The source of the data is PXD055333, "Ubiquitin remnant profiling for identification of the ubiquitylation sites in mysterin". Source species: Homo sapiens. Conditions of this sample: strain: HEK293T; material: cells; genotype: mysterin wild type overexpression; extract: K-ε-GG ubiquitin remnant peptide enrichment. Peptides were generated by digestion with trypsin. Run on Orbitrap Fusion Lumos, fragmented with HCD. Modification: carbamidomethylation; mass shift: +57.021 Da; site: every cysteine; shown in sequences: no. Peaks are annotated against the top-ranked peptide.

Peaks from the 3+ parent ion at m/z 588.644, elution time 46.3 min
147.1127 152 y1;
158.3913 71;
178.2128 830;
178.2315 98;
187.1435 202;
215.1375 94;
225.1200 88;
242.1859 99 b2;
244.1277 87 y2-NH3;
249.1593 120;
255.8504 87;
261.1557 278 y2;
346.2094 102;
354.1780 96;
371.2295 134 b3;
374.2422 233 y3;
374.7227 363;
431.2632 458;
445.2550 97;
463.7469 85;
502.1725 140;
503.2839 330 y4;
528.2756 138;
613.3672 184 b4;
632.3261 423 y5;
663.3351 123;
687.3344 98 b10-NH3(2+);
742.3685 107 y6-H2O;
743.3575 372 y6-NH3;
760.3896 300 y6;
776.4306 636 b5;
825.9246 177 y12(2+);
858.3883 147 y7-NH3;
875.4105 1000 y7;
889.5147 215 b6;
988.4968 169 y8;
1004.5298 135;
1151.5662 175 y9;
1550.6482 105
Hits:
  IKEK(+114.04)YIDQEELNK (confidence 0.99)
Explained intensity: 61%; Backbone bonds with an ion: 12 of 12; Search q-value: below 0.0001; Order taken from the database: none